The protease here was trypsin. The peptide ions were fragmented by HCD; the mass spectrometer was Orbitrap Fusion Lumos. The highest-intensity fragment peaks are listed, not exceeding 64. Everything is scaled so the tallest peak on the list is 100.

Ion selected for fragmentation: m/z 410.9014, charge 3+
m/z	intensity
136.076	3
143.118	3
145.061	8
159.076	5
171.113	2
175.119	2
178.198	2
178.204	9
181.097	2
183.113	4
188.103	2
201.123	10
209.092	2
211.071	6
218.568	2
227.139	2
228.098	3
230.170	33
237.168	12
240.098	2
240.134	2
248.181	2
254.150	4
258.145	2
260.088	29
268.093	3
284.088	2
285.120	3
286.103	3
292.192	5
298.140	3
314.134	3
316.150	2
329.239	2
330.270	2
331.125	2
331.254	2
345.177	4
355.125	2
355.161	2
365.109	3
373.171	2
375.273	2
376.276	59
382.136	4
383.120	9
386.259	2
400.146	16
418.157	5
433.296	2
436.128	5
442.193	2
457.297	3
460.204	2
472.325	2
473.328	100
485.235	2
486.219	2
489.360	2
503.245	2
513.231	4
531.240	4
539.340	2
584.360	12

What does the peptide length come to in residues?
Its length is 10 residues.

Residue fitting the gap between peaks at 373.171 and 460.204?
The gap is 87.033, which matches serine (S), residue mass 87.032.

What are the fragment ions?
ion	m/z
y1 +K[TMT6plex]	376.276
y2 +P	473.328
y2^2+	237.168
b2 +SG	145.061
b3 +D	260.088
b4 +I	373.171
b5 +S	460.204
b6 +A	531.240
y3-NH3	584.360
b4-H2O	355.161
b5-H2O	442.193
b6-H2O	513.231
a4	345.177
a6	503.245
AV-CO internal	143.118
SA internal	159.076
AV internal	171.113
IS-H2O internal	183.113
IS internal	201.123
SAV-H2O internal	240.134
SAV internal	258.145
DIS-H2O internal	298.140
DIS internal	316.150
intact tag	230.170

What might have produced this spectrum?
{"SGDISAVQPK[TMT6plex]": "high"}